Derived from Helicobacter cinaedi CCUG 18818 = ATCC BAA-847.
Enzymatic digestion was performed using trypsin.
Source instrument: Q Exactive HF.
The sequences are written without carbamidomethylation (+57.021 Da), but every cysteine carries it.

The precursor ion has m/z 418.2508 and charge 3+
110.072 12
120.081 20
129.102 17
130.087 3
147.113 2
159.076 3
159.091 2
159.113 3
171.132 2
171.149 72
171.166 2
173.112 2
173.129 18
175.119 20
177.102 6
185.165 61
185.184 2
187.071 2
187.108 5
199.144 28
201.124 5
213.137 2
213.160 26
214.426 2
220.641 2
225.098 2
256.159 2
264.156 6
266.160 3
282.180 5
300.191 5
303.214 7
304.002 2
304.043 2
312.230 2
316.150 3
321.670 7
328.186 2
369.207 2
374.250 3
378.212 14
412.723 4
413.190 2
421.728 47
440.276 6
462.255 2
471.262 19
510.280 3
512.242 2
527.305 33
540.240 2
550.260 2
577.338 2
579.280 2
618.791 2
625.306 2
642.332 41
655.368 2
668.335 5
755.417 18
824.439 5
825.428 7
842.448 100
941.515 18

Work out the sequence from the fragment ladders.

Taking the precursor at m/z 418.2508 with its charge of 3+, we get a neutral mass of 1251.731 Da.

Reading from the C-terminal end, the y series starts at water plus a proton (19.018):
y1 175.119: +156.101 = R
y2 303.214: +128.095 = K
y3 440.276: +137.062 = H
y4 527.305: +87.029 = S
y5 642.332: +115.027 = D
y6 755.417: +113.085 = L/I
y7 842.448: +87.031 = S
y8 941.515: +99.067 = V
Remainder from the last y ion to MH+: 311.22 = a gap of unknown composition

With a proton (1.007) as the starting point, the b ladder from the N-terminus reads:
b2 199.144: +198.137 = perhaps V + V
b3 312.230: +113.086 = L/I

Together the steps give <198.137>LVSLDSHKR, with each open stretch written as its mass. I and L are not distinguished.

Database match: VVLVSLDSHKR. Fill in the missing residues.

VV weighs 198.137, for the gap of 198.137.
Total: 1251.730 Da calculated, 1251.731 Da from the precursor.

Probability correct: 99%
Ions assigned:
842.448,y7
171.149,a2
185.165,int(VL-CO)
421.728,y7++
642.332,y5
527.305,y4
199.144,b2
213.160,int(VL)
175.119,y1
471.262,y8++
941.515,y8
173.129,int(SL-CO)
755.417,y6
378.212,y6++
110.072,H immonium
303.214,y2
321.670,y5++
825.428,y7-NH3
440.276,y3
264.156,y4++
824.439,y7-H2O
300.191,int(LVS)
282.180,int(LVS-H2O)
187.108,int(VS)
201.124,int(SL)
412.723,y7-H2O++
159.113,int(VS-CO)
316.150,int(SLD)
510.280,y4-NH3
266.160,int(HK)
312.230,b3
625.306,y5-NH3
462.255,y8-H2O++
577.338,y10++
220.641,y3++
369.207,y6-H2O++
225.098,int(SH)